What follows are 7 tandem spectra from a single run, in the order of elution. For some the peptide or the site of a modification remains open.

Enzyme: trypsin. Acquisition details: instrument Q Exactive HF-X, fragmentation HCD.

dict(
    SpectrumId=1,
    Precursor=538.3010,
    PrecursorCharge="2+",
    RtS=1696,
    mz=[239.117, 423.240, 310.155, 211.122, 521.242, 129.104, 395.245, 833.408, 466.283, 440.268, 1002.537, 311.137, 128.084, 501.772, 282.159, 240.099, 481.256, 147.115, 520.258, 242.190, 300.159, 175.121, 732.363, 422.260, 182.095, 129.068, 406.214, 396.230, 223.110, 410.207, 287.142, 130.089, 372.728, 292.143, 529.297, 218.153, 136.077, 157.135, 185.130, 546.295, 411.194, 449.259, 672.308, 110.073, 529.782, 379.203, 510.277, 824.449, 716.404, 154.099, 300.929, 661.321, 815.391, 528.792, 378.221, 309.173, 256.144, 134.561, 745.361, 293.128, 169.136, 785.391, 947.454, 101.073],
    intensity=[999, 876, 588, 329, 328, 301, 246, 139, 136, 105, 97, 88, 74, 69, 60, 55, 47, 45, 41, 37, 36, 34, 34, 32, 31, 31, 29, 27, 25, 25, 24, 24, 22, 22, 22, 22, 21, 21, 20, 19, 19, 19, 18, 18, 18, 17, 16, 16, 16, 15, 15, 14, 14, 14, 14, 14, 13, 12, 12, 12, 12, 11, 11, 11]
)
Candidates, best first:
- IKTADELER selected as M+1, 90%
Modifications: none
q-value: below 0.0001
Residues the ladder does not order: E6-E8
Assignments: y1 +R at 175.121, y4 +ELE at 546.295, y5 +D at 661.321, y6 +A at 732.363, y7 +T at 833.408, y8^2 +K at 481.256, b2 +IK at 242.190, b5 +TAD at 529.297, y2-NH3 at 287.142, y7-H2O at 815.391, parent-H2O^2 at 528.792

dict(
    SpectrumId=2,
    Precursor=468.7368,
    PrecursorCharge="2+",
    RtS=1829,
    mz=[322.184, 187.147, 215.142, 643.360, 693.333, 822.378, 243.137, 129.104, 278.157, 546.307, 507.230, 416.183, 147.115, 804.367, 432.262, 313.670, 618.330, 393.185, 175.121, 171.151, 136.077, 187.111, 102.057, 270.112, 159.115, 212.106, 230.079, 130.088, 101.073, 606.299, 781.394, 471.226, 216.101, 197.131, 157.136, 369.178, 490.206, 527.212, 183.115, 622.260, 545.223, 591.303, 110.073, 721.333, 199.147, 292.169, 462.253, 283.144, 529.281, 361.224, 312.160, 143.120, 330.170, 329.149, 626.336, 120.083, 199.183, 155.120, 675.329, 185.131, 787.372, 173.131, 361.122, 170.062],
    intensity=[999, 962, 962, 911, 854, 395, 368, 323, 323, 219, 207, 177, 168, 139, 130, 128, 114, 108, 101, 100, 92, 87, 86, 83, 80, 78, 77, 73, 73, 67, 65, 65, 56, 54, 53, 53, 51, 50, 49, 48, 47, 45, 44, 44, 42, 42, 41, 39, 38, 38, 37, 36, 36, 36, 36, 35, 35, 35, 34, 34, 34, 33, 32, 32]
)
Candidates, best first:
- IESVNDMK selected as M+1, 99%
Modifications: none
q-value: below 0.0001
Residues the ladder does not order: none
Assignments: y1 +K at 147.115, y2 +M at 278.157, y3 +D at 393.185, y4 +N at 507.230, y5 +V at 606.299, y6 +S at 693.333, y7 +E at 822.378, b2 +IE at 243.137, b3 +S at 330.170, y1-H2O at 129.104, y1-NH3 at 130.088, y4-NH3 at 490.206, y7-H2O at 804.367, b3-H2O at 312.160, a2 at 215.142, int(VND) at 329.149, int(NDM) at 361.122, int(SVND) at 416.183, imm(E) at 102.057

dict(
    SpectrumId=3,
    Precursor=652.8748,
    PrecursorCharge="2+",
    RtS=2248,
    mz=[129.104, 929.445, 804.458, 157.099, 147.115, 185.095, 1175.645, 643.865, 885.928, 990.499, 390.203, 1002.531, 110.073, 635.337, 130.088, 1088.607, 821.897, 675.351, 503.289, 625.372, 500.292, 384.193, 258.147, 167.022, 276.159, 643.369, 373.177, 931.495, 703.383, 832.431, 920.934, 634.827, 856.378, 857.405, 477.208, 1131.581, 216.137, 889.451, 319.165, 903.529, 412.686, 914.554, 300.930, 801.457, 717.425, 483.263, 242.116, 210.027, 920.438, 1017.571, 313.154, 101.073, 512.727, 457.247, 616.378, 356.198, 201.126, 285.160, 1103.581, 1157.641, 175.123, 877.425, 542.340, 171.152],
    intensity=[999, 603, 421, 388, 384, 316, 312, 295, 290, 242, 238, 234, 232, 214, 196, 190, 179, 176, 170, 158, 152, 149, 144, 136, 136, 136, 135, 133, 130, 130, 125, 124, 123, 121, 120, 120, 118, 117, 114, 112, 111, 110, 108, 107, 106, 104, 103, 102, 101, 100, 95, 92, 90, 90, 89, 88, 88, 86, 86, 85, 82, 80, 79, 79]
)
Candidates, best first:
- KSANVSTLLNEK selected as M+1, 99%
Modifications: none
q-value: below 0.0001
Residues the ladder does not order: none
Assignments: y1 +K at 147.115, y2 +E at 276.159, y3 +N at 390.203, y4 +L at 503.289, y5 +L at 616.378, y6 +T at 717.425, y7 +S at 804.458, y8 +V at 903.529, y9 +N at 1017.571, y10 +A at 1088.607, y11 +S at 1175.645, b2 +KS at 216.137, b5 +ANV at 500.292, b8 +STL at 801.457, b11 +LNE at 1157.641, y1-H2O at 129.104, y1-NH3 at 130.088, y2-H2O at 258.147, y3-NH3 at 373.177, b4-NH3 at 384.193, b5-NH3 at 483.263, b6-H2O^2 at 285.160, parent-H2O^2 at 643.369, parent-NH3^2 at 643.865

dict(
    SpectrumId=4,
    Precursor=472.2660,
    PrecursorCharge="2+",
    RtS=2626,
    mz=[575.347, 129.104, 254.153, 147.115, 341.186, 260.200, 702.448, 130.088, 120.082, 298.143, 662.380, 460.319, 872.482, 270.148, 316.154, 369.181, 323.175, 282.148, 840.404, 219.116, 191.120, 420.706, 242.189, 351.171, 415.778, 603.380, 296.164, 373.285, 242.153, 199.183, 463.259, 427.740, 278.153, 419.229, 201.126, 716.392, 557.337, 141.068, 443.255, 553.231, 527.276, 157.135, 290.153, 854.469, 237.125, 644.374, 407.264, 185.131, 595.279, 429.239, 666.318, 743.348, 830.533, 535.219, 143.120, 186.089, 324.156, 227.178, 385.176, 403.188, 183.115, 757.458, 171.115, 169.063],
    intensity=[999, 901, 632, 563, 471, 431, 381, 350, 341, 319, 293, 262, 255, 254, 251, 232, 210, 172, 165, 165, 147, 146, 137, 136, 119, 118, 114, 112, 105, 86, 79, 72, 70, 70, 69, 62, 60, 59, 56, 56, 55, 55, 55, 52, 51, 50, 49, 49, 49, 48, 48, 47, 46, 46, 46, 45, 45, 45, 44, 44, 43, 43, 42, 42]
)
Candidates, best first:
- AN(-nh3)LSDSLLK, 70%
Assignments: y1 +K at 147.115, y2 +L at 260.200, y3 +L at 373.285, y4 +S at 460.319, y5 +D at 575.347, y6 +S at 662.380, y8 +N(-nh3)L at 872.482, b2 +AN(-nh3) at 169.063, b3 +L at 282.148, b4 +S at 369.181, y1-H2O at 129.104, y1-NH3 at 130.088, y2-H2O at 242.189, y5-H2O at 557.337, y6-H2O at 644.374, y7-H2O at 757.458, y8-H2O at 854.469, y8-H2O^2 at 427.740, b4-H2O at 351.171, b6-H2O at 553.231, b7-H2O at 666.318, a2 at 141.068, a3 at 254.153, a4 at 341.186, parent-H2O^2 at 463.259, int(LS-H2O) at 183.115, int(LL-CO) at 199.183, int(LS) at 201.126, int(LL) at 227.178, int(N(-nh3)LS) at 298.143, int(LSD) at 316.154, int(LSDS) at 403.188, int(DSLL) at 429.239

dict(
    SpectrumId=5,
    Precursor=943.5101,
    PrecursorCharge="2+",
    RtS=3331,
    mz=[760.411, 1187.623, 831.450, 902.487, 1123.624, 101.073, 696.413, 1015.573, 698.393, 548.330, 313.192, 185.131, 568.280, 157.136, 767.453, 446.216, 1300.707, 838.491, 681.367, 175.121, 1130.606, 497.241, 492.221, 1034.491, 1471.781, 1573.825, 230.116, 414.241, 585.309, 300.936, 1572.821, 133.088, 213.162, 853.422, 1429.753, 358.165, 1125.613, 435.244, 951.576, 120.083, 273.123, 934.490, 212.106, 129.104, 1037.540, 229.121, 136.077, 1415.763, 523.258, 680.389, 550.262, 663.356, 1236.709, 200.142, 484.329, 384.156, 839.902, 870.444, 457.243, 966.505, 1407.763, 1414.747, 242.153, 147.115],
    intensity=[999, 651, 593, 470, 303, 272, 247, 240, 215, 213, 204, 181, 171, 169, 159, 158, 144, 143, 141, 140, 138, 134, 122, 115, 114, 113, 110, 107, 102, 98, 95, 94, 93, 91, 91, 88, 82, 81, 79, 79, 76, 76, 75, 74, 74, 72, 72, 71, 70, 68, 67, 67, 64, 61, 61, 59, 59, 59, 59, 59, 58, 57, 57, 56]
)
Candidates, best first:
- ALQTGNLGDLAAPDLM(ox)IR selected as M+1, 99%
Modifications: oxidation on M16
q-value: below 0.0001
Residues the ladder does not order: A1-L2, M16-I17
Assignments: y1 +R at 175.121, y3 +M(ox)I at 435.244, y4 +L at 548.330, y5 +D at 663.356, y6 +P at 760.411, y7 +A at 831.450, y8 +A at 902.487, y9 +L at 1015.573, y10 +D at 1130.606, y11 +G at 1187.623, y12 +L at 1300.707, y13 +N at 1414.747, y14 +G at 1471.781, y15 +T at 1572.821, b2 +AL at 185.131, b3 +Q at 313.192, b4 +T at 414.241, b6 +GN at 585.309, b7 +L at 698.393, b9 +GD at 870.444, b12 +LAA at 1125.613, y4-CH4SO at 484.329, y6-CH4SO at 696.413, y7-CH4SO at 767.453, y8-CH4SO at 838.491, y9-CH4SO at 951.576, y11-CH4SO at 1123.624, y12-CH4SO at 1236.709, b6-NH3 at 568.280, b7-H2O at 680.389, b7-NH3 at 681.367, b9-NH3 at 853.422, b10-NH3 at 966.505, b11-NH3 at 1037.540, a2 at 157.136, parent-NH3^2 at 934.490, int(QT-H2O) at 212.106, int(DL) at 229.121, int(QT) at 230.116, int(LQ) at 242.153, int(TGN) at 273.123, imm(Q) at 101.073, y15 isotope at 1573.825

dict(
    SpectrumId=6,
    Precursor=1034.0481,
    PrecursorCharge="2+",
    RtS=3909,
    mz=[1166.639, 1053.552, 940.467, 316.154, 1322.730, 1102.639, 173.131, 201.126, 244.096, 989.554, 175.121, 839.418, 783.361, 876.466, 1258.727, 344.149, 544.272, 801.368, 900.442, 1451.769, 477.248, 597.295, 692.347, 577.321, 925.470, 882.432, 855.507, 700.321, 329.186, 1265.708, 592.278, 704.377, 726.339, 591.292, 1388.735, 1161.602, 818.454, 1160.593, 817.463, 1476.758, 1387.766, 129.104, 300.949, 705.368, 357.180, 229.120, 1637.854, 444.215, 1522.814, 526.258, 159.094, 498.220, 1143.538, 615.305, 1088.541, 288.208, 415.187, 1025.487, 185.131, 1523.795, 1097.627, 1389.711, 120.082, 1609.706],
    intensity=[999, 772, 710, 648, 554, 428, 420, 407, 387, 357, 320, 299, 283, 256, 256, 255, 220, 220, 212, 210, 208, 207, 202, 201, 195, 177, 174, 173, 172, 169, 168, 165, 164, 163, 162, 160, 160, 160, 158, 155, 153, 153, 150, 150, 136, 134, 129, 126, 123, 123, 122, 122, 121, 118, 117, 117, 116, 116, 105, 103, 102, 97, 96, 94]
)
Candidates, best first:
- TVDLDAEGVILTFDM(ox)AAIR selected as M+1, 99%
Modifications: oxidation on M15
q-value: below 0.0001
Residues the ladder does not order: T1-V2, M15-A17
Assignments: y1 +R at 175.121, y2 +I at 288.208, y5 +M(ox)AA at 577.321, y6 +D at 692.347, y7 +F at 839.418, y8 +T at 940.467, y9 +L at 1053.552, y10 +I at 1166.639, y11 +V at 1265.708, y12 +G at 1322.730, y13 +E at 1451.769, y14 +A at 1522.814, y15 +D at 1637.854, b2 +TV at 201.126, b3 +D at 316.154, b5 +LD at 544.272, b6 +A at 615.305, b8 +EG at 801.368, b9 +V at 900.442, y8-CH4SO at 876.466, y9-CH4SO at 989.554, y10-CH4SO at 1102.639, y12-CH4SO at 1258.727, y13-CH4SO at 1387.766, b5-H2O at 526.258, b6-H2O at 597.295, b7-H2O at 726.339, b8-H2O at 783.361, b9-H2O at 882.432, a2 at 173.131, int(AI) at 185.131, int(DL) at 229.120, int(DLD) at 344.149, int(AEGV) at 357.180, int(DLDA) at 415.187, imm(F) at 120.082

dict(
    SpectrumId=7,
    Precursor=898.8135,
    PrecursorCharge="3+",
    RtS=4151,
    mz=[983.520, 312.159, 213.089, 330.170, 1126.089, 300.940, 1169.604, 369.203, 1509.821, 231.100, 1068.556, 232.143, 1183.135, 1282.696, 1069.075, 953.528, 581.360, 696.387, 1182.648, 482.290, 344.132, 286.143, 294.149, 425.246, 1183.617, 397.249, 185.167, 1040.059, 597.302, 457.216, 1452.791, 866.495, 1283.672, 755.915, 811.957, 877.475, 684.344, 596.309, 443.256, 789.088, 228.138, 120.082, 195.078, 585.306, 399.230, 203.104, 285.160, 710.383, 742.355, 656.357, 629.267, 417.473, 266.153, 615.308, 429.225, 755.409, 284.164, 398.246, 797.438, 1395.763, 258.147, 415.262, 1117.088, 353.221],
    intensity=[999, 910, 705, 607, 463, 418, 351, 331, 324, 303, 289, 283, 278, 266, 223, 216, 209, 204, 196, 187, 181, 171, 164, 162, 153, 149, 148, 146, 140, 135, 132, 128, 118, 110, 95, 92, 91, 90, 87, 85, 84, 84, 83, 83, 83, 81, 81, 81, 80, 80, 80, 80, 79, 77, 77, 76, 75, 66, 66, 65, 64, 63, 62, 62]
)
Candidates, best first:
- ETVIN(deam)GLPDMIGGLLTDSGIDVIHGR selected as M+1, 90%
Modifications: deamidation on N5
Residues the ladder does not order: E1-T2, N5-G6, P8-D9, G13-L14, G19-I20, G25-R26
Assignments: y2 +GR at 232.143, y3 +H at 369.203, y4 +I at 482.290, y5 +V at 581.360, y6 +D at 696.387, y8 +GI at 866.495, y9 +S at 953.528, y10 +D at 1068.556, y11 +T at 1169.604, y11^2 at 585.306, y12 +L at 1282.696, y14 +GL at 1452.791, y15 +G at 1509.821, y15^2 at 755.409, y16^2 +I at 811.957, y17^2 +M at 877.475, y19^2 +PD at 983.520, y20^2 +L at 1040.059, y22^2 +N(deam)G at 1126.089, b2 +ET at 231.100, b3 +V at 330.170, b4 +I at 443.256, b6 +N(deam)G at 615.308, y22-H2O^2 at 1117.088, b2-H2O at 213.089, b3-H2O at 312.159, b4-H2O at 425.246, b7-H2O at 710.383, a2 at 203.104, a4 at 415.262, int(IGG) at 228.138, int(SGI) at 258.147, int(IN(deam)G) at 286.143, int(PDM) at 344.132, int(IN(deam)GL) at 399.230, int(LPDM) at 457.216, y15^2 isotope at 755.915